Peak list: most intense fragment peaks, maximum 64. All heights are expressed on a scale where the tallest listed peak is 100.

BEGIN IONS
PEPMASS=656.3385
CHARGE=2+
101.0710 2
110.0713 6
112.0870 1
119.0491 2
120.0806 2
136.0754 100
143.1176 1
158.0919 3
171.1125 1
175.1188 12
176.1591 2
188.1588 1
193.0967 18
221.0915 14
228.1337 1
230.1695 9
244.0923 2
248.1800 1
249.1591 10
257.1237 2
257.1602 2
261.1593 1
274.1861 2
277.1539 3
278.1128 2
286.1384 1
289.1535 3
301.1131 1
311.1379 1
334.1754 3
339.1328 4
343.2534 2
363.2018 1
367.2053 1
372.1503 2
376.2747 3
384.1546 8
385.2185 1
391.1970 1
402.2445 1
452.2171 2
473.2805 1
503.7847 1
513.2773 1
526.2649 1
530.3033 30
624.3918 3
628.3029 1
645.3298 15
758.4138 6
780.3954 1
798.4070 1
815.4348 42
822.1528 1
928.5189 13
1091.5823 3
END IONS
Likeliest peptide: GYYLGIDGAQVR
Chance of being right: 99%
Mods: none
Formula: C59H90N16O18
Calculated mass: 1310.6619 Da
Precursor error: +0.4 ppm
Share of listed intensity explained: 85%
Backbone bonds with an ion: 10 of 11
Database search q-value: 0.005
Residues whose order the peaks leave open: G1-Y2
Assigned peaks: [(175.1188, "y1+"), (274.1861, "y2+"), (402.2445, "y3+"), (473.2805, "y4+"), (530.3033, "y5+"), (645.3298, "y6+"), (758.4138, "y7+"), (815.4348, "y8+"), (928.5189, "y9+"), (1091.5823, "y10+"), (221.0915, "b2+"), (384.1546, "b3+"), (158.0919, "y1-NH3+"), (257.1602, "y2-NH3+"), (385.2185, "y3-NH3+"), (513.2773, "y5-NH3+"), (628.3029, "y6-NH3+"), (798.4070, "y8-NH3+"), (193.0967, "a2+"), (143.1176, "internal LG-CO"), (171.1125, "internal LG"), (228.1337, "internal QV"), (244.0923, "internal DGA"), (249.1591, "internal YL-CO"), (257.1237, "internal GAQ"), (277.1539, "internal YL"), (286.1384, "internal GID"), (334.1754, "internal YLG"), (372.1503, "internal DGAQ"), (101.0710, "immonium Q"), (112.0870, "immonium R-NH3"), (136.0754, "immonium Y")]

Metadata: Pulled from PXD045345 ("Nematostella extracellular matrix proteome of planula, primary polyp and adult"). Species sampled: Nematostella vectensis. Sample conditions: material: decellularized mesoglea (extracellular matrix). Digestion was done with trypsin. Instrument | Q Exactive.